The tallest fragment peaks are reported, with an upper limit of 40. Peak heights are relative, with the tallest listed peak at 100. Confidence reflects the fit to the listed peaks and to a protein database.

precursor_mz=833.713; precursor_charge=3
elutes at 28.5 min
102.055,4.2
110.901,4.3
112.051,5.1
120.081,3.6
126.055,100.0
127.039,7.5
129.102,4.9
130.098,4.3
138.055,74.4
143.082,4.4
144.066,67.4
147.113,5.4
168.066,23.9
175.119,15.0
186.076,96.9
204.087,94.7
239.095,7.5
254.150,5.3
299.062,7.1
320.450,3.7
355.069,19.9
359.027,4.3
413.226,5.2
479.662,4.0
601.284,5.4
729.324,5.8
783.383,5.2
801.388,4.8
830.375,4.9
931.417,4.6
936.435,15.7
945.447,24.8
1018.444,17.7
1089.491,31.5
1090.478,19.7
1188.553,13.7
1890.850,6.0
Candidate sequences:
  GTLEAETVASTTNSDTHR and O-linked sugar of composition HexNAc3 (+609.238 Da), position not fixed by the fragments	90%
Observed mass: 2498.117 Da
Fragment annotation:
175.119	y1 +R
413.226	y3 +TH
729.324	y6 +NSD
830.375	y7 +T
931.417	y8 +T
1018.444	y9 +S
1089.491	y10 +A
1188.553	y11 +V
601.284	b6
801.388	b8 +TV
254.150	b3-H2O
783.383	b8-H2O
138.055	HexNAc fragment oxonium
144.066	HexNAc fragment oxonium
168.066	HexNAc-2H2O oxonium
186.076	HexNAc-H2O oxonium
204.087	HexNAc oxonium
945.447	Y0++
102.055	imm E

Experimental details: The sample material stems from Drosophila melanogaster. Cleavage enzyme: trypsin. For these measurements the instrument was Q Exactive and fragmentation was done by HCD.